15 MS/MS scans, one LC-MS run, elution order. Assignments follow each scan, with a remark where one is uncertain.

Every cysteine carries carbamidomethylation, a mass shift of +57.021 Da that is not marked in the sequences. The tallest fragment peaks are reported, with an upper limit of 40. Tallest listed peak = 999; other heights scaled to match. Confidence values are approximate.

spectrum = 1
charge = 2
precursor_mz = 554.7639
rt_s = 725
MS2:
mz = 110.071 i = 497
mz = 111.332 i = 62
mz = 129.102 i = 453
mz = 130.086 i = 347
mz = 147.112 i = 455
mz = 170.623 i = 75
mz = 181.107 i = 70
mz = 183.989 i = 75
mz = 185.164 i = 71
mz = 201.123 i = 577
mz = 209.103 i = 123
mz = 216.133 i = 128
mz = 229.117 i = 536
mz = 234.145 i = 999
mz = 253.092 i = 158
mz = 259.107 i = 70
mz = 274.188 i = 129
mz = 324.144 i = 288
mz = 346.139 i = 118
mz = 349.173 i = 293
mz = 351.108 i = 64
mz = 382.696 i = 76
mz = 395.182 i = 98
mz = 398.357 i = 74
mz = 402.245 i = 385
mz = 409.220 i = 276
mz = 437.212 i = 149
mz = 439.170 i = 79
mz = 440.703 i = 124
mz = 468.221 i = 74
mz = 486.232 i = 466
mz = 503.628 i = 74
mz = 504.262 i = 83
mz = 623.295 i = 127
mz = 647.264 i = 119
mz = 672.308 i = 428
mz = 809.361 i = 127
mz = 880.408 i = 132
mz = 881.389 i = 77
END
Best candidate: VEAHWHDSK
Chance of being right: 99%
Precursor mass error: +3.1 ppm
Peak assignments: 147.112 (y1); 234.145 (y2); 349.173 (y3); 486.232 (y4); 672.308 (y5); 809.361 (y6); 880.408 (y7); 440.703 (y7++); 229.117 (b2); 437.212 (b4); 623.295 (b5); 129.102 (y1-H2O); 130.086 (y1-NH3); 216.133 (y2-H2O); 468.221 (y4-H2O); 201.123 (a2); 409.220 (a4); 181.107 (int. AH-CO); 209.103 (int. AH); 253.092 (int. HD); 324.144 (int. HW); 395.182 (int. AHW); 439.170 (int. WHD); 110.071 (imm H)

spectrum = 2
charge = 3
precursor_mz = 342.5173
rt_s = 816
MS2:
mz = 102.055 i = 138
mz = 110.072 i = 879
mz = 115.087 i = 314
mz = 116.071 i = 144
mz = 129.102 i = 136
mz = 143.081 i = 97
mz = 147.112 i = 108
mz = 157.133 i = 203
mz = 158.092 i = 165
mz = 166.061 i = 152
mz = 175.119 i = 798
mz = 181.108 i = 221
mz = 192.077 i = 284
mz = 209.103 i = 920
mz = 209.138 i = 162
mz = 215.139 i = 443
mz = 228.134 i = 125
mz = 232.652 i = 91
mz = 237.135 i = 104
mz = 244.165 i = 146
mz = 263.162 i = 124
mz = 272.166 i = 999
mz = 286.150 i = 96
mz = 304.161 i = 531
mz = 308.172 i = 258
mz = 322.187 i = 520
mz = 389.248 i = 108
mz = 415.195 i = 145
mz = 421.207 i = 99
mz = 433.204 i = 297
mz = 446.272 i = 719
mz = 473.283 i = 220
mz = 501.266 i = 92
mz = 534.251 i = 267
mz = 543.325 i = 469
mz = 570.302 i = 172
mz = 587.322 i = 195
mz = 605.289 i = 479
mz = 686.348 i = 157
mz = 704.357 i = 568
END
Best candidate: LAHVATEER
Chance of being right: 99%
Precursor mass error: -0.1 ppm
Peak assignments: 175.119 (y1); 304.161 (y2); 433.204 (y3); 534.251 (y4); 605.289 (y5); 704.357 (y6); 421.207 (y7++); 322.187 (b3); 158.092 (y1-NH3); 286.150 (y2-H2O); 415.195 (y3-H2O); 686.348 (y6-H2O); 157.133 (a2); 181.108 (int. AH-CO); 209.103 (int. AH); 209.138 (int. HV-CO); 237.135 (int. HV); 308.172 (int. AHV); 102.055 (imm E); 110.072 (imm H)

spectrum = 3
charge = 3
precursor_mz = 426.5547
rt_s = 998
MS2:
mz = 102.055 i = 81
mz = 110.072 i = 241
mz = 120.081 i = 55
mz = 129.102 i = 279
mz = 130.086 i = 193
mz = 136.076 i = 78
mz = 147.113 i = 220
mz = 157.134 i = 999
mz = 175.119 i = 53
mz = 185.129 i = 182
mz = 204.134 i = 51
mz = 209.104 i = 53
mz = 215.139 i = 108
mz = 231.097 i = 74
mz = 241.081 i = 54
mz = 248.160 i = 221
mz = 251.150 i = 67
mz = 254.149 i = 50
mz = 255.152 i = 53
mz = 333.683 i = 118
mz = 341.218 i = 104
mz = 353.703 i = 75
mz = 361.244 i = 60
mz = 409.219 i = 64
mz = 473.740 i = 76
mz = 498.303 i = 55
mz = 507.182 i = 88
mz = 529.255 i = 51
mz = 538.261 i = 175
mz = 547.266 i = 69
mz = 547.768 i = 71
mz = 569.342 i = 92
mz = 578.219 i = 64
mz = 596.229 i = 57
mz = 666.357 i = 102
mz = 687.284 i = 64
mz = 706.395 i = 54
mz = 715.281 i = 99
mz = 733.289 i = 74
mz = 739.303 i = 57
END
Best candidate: ALEEEHAHLTK
Chance of being right: 99%
Precursor mass error: +0.9 ppm
Peak assignments: 147.113 (y1); 248.160 (y2); 361.244 (y3); 498.303 (y4); 569.342 (y5); 706.395 (y6); 353.703 (y6++); 547.266 (y9++); 185.129 (b2); 129.102 (y1-H2O); 130.086 (y1-NH3); 409.219 (y7-H2O++); 473.740 (y8-H2O++); 538.261 (y9-H2O++); 157.134 (a2); 209.104 (int. HA); 215.139 (int. LT); 251.150 (int. HL); 102.055 (imm E); 110.072 (imm H); 547.768 (y9++ M+1)

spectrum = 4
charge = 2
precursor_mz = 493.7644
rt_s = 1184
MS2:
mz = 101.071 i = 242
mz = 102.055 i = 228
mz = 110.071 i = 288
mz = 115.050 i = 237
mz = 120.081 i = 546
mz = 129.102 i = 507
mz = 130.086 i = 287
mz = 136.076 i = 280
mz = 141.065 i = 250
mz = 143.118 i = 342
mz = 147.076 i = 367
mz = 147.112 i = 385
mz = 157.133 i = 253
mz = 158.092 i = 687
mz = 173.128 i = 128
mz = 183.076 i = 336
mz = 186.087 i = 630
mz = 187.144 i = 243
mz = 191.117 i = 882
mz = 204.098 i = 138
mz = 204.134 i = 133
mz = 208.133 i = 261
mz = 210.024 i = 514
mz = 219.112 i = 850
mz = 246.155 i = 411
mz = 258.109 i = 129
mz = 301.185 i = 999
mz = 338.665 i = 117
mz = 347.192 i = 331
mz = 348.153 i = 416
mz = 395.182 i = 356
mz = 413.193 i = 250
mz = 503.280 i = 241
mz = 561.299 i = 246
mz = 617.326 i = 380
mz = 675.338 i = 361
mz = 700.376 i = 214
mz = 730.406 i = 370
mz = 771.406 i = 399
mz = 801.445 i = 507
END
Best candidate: NAALNGVAEK
Chance of being right: 99%
Precursor mass error: -5.1 ppm
Peak assignments: 147.112 (y1); 347.192 (y3); 503.280 (y5); 617.326 (y6); 730.406 (y7); 801.445 (y8); 186.087 (b2); 129.102 (y1-H2O); 130.086 (y1-NH3); 158.092 (a2); 102.055 (imm E)

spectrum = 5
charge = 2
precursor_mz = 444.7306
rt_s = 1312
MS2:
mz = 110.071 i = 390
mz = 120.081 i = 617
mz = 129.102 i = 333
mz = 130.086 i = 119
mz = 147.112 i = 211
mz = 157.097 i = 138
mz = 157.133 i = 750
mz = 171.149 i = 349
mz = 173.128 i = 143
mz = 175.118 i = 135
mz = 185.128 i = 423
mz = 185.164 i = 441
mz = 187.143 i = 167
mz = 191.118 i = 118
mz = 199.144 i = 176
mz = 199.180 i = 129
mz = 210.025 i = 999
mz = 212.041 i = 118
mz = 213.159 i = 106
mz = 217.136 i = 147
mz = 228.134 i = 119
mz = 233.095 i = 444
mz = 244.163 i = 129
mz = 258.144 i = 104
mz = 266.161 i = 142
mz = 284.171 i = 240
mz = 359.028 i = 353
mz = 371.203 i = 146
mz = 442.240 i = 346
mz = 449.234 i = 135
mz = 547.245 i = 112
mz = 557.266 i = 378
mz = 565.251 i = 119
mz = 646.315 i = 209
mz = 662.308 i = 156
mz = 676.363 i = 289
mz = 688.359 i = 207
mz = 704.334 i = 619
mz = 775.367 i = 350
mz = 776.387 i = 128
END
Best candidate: LAFDASHK
Chance of being right: 99%
Precursor mass error: -3.9 ppm
Peak assignments: 147.112 (y1); 284.171 (y2); 371.203 (y3); 442.240 (y4); 557.266 (y5); 704.334 (y6); 775.367 (y7); 185.128 (b2); 129.102 (y1-H2O); 130.086 (y1-NH3); 266.161 (y2-H2O); 157.133 (a2); 110.071 (imm H); 120.081 (imm F)

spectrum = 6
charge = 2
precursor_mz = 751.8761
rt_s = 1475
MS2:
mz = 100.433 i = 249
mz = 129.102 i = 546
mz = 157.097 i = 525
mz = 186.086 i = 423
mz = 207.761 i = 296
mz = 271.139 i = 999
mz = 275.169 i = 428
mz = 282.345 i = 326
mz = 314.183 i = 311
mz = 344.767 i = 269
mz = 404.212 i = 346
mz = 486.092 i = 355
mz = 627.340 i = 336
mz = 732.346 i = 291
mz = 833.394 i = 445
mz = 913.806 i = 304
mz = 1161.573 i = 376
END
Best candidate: GVNATVQTDNVEAGK
Chance of being right: 99%
Precursor mass error: +0.3 ppm
Peak assignments: 275.169 (y3); 404.212 (y4); 732.346 (y7); 833.394 (y8); 1161.573 (y11); 157.097 (b2); 271.139 (b3); 129.102 (a2); 186.086 (int. NA)

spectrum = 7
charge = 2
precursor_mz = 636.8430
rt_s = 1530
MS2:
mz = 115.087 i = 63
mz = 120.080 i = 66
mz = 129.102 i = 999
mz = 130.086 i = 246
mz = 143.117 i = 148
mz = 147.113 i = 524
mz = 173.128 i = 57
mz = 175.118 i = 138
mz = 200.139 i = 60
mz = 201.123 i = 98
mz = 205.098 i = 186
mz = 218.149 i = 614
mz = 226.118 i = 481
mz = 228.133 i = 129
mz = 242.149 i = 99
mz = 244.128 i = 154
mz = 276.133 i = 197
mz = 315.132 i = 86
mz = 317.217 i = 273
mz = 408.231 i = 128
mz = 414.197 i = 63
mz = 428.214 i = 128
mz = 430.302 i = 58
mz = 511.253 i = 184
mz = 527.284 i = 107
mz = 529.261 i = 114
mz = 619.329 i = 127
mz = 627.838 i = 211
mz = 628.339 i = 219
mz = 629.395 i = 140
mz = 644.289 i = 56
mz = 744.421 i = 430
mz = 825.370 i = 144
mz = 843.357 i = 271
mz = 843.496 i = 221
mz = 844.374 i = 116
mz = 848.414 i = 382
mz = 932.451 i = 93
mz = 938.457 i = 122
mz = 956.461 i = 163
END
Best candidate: EGDKVDAGAIVAK
Chance of being right: 99%
Precursor mass error: -0.5 ppm
Peak assignments: 147.113 (y1); 218.149 (y2); 317.217 (y3); 430.302 (y4); 629.395 (y7); 744.421 (y8); 843.496 (y9); 529.261 (b5); 644.289 (b6); 956.461 (b10); 129.102 (y1-H2O); 130.086 (y1-NH3); 200.139 (y2-H2O); 201.123 (y2-NH3); 511.253 (b5-H2O); 825.370 (b9-H2O); 938.457 (b10-H2O); 627.838 (prec-H2O++); 242.149 (int. GAI); 244.128 (int. DK); 315.132 (int. DAGA); 628.339 (prec-H2O++ M+1)

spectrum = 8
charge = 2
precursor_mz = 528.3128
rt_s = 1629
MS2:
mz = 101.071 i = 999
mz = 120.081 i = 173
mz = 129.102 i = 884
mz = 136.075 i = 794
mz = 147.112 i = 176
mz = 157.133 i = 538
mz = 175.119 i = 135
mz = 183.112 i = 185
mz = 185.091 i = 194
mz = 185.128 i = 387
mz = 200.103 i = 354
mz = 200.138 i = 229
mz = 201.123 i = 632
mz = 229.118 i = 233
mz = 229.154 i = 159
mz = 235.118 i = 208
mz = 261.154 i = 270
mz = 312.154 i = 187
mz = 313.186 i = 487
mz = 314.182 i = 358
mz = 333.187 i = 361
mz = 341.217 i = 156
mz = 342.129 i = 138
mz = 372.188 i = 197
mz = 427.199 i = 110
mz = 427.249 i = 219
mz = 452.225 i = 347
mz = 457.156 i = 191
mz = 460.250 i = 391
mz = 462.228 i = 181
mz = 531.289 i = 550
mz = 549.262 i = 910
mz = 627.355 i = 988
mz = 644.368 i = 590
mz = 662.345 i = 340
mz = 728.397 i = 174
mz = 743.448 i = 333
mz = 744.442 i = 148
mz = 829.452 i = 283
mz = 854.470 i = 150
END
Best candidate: LAQVLAAQNK
Chance of being right: 99%
Precursor mass error: -2.3 ppm
Peak assignments: 147.112 (y1); 261.154 (y2); 460.250 (y4); 531.289 (y5); 644.368 (y6); 185.128 (b2); 313.186 (b3); 129.102 (y1-H2O); 372.188 (y3-NH3); 854.470 (y8-NH3); 157.133 (a2); 341.217 (int. QVL); 101.071 (imm Q)

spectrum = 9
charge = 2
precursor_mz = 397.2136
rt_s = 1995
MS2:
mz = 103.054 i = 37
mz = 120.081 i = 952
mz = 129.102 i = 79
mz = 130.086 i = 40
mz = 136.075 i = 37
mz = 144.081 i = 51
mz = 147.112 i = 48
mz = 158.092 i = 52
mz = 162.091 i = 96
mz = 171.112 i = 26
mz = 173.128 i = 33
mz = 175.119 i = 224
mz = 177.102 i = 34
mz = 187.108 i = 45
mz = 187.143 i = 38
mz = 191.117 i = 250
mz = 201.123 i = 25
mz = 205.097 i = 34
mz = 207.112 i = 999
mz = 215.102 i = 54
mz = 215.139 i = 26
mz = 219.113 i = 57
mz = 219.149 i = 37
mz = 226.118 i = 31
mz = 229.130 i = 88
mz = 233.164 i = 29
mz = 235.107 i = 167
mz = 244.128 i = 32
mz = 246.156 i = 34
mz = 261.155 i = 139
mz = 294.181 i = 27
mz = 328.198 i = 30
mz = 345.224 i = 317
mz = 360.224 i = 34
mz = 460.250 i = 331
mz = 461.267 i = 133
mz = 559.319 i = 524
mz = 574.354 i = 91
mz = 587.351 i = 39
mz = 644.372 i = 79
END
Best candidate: SFVDVAR
Chance of being right: 95%
Precursor mass error: -0.4 ppm
Peak assignments: 175.119 (y1); 246.156 (y2); 345.224 (y3); 460.250 (y4); 559.319 (y5); 235.107 (b2); 158.092 (y1-NH3); 229.130 (y2-NH3); 328.198 (y3-NH3); 207.112 (a2); 171.112 (int. VA); 187.108 (int. VD-CO); 215.102 (int. VD); 120.081 (imm F)

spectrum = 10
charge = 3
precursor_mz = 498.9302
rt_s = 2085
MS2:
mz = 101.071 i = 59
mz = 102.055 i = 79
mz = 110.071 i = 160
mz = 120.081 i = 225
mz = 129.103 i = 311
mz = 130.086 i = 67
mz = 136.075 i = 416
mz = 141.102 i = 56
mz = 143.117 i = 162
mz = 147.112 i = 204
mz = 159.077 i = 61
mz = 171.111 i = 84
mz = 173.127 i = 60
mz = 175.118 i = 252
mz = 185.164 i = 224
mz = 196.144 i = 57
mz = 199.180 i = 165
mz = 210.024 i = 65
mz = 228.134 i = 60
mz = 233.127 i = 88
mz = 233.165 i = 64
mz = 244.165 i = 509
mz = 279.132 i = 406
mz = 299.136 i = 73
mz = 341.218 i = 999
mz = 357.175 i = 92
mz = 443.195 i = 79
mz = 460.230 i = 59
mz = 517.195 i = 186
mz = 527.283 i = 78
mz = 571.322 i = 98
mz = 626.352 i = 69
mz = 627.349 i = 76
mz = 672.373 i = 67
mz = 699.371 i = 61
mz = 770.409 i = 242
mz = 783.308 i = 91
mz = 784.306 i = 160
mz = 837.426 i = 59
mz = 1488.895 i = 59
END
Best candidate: VQEVEANVVADPPK
Chance of being right: 99%
Precursor mass error: -2.5 ppm
Peak assignments: 147.112 (y1); 244.165 (y2); 341.218 (y3); 171.111 (y3++); 527.283 (y5); 626.352 (y6); 228.134 (b2); 357.175 (b3); 129.103 (y1-H2O); 130.086 (y1-NH3); 101.071 (imm Q); 102.055 (imm E)

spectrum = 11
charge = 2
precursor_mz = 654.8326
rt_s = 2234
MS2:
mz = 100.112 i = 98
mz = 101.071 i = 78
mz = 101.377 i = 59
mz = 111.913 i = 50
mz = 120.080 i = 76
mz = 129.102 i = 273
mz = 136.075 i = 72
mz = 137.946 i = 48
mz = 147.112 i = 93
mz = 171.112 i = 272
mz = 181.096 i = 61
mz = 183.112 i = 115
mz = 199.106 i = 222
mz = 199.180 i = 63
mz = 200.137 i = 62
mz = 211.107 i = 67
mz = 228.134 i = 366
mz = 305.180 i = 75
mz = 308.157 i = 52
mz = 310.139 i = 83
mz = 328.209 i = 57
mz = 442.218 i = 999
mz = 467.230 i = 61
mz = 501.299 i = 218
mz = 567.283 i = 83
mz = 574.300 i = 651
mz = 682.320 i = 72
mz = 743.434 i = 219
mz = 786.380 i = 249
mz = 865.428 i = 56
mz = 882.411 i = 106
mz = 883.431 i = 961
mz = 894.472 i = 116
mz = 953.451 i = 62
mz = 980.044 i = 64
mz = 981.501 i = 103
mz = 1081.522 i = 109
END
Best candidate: LNPTPPDPMQAK
Chance of being right: 90%
Precursor mass error: -2.8 ppm
Peak assignments: 147.112 (y1); 574.300 (y5); 786.380 (y7); 883.431 (y8); 442.218 (y8++); 1081.522 (y10); 228.134 (b2); 129.102 (y1-H2O); 865.428 (y8-H2O); 211.107 (b2-NH3); 308.157 (b3-NH3); 200.137 (a2); 171.112 (int. PT-CO); 181.096 (int. PT-H2O); 199.106 (int. PT); 310.139 (int. PPD); 101.071 (imm Q)

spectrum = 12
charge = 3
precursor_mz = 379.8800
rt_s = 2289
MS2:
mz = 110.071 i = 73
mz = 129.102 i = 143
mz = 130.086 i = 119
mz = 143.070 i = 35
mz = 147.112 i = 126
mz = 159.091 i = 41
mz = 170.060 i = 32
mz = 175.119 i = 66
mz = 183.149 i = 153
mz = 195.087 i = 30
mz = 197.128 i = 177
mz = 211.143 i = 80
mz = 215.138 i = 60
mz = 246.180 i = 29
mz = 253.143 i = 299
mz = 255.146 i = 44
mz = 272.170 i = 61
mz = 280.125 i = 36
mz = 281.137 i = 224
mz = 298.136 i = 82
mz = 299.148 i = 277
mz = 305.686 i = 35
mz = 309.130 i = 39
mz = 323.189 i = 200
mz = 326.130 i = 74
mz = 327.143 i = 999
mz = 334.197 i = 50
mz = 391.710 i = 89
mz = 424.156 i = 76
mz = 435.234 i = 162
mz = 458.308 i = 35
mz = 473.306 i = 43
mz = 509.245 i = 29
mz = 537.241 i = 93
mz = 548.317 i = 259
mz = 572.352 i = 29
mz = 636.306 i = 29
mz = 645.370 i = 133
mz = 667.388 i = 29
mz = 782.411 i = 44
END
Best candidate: ELLDGHNLVK
Chance of being right: 99%
Precursor mass error: -0.7 ppm
Peak assignments: 147.112 (y1); 246.180 (y2); 473.306 (y4); 305.686 (y5++); 667.388 (y6); 334.197 (y6++); 782.411 (y7); 391.710 (y7++); 129.102 (y1-H2O); 130.086 (y1-NH3); 215.138 (a2); 110.071 (imm H)

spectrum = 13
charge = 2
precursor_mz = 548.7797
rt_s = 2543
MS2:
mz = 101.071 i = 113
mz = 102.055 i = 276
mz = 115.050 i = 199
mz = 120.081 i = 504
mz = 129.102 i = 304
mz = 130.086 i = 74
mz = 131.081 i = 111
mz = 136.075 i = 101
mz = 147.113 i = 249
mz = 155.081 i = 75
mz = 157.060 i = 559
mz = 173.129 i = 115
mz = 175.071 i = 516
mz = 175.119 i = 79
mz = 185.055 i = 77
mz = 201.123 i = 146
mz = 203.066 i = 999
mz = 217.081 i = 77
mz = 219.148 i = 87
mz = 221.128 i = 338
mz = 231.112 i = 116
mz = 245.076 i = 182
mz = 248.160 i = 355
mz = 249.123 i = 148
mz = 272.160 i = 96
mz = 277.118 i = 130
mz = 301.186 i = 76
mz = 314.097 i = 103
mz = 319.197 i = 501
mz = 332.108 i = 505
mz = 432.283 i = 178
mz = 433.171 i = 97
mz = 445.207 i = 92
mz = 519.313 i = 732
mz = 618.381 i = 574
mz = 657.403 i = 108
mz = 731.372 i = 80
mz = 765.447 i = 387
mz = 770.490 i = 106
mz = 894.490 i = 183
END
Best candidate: SDEFVSIATK
Chance of being right: 99%
Precursor mass error: +0.0 ppm
Peak assignments: 147.113 (y1); 248.160 (y2); 319.197 (y3); 432.283 (y4); 519.313 (y5); 618.381 (y6); 765.447 (y7); 894.490 (y8); 203.066 (b2); 332.108 (b3); 129.102 (y1-H2O); 130.086 (y1-NH3); 301.186 (y3-H2O); 185.055 (b2-H2O); 314.097 (b3-H2O); 175.071 (a2); 173.129 (int. SI-CO); 201.123 (int. SI); 217.081 (int. DE-CO); 245.076 (int. DE); 249.123 (int. EF-CO); 272.160 (int. SIA); 277.118 (int. EF); 102.055 (imm E); 120.081 (imm F)

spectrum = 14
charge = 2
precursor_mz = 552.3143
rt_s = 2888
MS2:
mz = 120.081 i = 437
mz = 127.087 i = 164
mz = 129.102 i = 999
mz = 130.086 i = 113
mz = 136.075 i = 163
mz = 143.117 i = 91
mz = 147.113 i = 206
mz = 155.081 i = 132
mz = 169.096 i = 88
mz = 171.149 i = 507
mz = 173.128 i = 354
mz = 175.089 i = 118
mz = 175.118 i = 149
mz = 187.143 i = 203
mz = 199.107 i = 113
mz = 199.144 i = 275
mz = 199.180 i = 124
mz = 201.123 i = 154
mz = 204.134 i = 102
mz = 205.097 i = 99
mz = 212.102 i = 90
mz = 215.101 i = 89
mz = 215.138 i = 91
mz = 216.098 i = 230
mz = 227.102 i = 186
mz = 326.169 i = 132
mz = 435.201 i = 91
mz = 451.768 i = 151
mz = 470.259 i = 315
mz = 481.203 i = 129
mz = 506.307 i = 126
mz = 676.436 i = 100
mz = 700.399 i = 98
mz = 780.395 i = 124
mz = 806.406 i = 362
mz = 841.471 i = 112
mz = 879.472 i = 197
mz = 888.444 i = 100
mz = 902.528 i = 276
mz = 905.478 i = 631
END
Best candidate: VVVGNEALFR
Chance of being right: 45%
Could also be: VVVGNEAIFR (45%)
Peak assignments under the best match: 175.118 (y1); 506.307 (y4); 806.406 (y7); 905.478 (y8); 199.144 (b2); 888.444 (y8-NH3); 171.149 (a2); 120.081 (imm F)

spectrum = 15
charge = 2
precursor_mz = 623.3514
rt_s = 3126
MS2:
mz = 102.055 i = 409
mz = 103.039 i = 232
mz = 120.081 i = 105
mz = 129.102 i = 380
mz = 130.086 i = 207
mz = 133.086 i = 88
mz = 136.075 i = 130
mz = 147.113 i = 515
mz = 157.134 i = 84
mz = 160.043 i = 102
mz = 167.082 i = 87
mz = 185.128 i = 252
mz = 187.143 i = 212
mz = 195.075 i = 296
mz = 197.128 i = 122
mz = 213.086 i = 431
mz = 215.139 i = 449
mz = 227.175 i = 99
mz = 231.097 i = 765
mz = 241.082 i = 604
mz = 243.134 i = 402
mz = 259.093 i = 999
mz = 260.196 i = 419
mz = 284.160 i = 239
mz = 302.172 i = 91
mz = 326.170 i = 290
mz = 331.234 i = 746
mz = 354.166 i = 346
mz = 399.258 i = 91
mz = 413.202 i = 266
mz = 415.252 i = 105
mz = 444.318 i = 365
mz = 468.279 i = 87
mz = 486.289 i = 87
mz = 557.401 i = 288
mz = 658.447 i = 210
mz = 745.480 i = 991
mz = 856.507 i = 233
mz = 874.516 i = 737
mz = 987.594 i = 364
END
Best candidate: EEIESTLLALK
Chance of being right: 99%
Precursor mass error: +1.5 ppm
Peak assignments: 147.113 (y1); 260.196 (y2); 331.234 (y3); 444.318 (y4); 557.401 (y5); 658.447 (y6); 745.480 (y7); 874.516 (y8); 987.594 (y9); 259.093 (b2); 129.102 (y1-H2O); 130.086 (y1-NH3); 856.507 (y8-H2O); 241.082 (b2-H2O); 354.166 (b3-H2O); 102.055 (a1); 231.097 (a2); 157.134 (int. LA-CO); 185.128 (int. LA); 187.143 (int. TL-CO); 197.128 (int. TL-H2O); 215.139 (int. TL); 227.175 (int. LL); 243.134 (int. EI); 284.160 (int. STL-H2O); 302.172 (int. STL); 399.258 (int. TLLA); 415.252 (int. STLL)

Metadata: The peptides result from digestion with trypsin. The measurements were made on Q Exactive.